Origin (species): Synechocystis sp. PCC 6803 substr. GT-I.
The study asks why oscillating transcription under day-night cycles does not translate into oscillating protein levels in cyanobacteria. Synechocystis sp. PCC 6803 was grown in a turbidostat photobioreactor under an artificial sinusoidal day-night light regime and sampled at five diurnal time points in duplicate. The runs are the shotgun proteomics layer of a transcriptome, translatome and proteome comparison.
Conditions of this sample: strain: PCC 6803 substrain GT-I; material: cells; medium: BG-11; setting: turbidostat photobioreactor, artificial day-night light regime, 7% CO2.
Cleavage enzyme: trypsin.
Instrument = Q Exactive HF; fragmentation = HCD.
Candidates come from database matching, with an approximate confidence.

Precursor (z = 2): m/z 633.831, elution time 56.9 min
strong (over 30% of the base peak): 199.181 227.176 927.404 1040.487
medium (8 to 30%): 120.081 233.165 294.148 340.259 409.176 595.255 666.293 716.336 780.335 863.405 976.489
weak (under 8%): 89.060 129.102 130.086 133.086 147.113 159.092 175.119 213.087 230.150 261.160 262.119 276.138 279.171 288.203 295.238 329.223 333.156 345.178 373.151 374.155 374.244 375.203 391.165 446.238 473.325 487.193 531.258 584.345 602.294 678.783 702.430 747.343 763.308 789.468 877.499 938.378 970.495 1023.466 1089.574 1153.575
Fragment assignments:
F immonium 120.08
y1-H2O+ 129.10
y1-NH3+ 130.09
y1+ 147.11
W immonium 159.09
a2+ 199.18
b2+ 227.18
y2-CH4SO+ 230.15
LF-CO internal 233.17
LF internal 261.16
FN internal 262.12
y2-H2O+ 276.14
y2+ 294.15
FNA internal 333.16
b3+ 340.26
y3-CH4SO+ 345.18
AWD internal 373.15
LLF internal 374.24
LFN internal 375.20
y3-H2O+ 391.17
y3+ 409.18
LFNA internal 446.24
NAWD internal 487.19
y4-CH4SO+ 531.26
b5-NH3+ 584.35
y4+ 595.26
y5-CH4SO+ 602.29
y5+ 666.29
y6-CH4SO+ 716.34
y6-NH3+ 763.31
y6+ 780.34
y7-CH4SO+ 863.41
y7+ 927.40
y8-CH4SO+ 976.49
y8-NH3+ 1023.47
y8+ 1040.49
y9-CH4SO+ 1089.57
y9+ 1153.58
Possible sequences:
1. LLLFNAWDM[Oxidation]K: confident
Formula: C60H91N13O15S; Calculated mass: 1265.6478 Da; Bonds covered: 9 of 9; Protein match: Probable adenylyltransferase/sulfurtransferase MoeZ (moeB, P74344)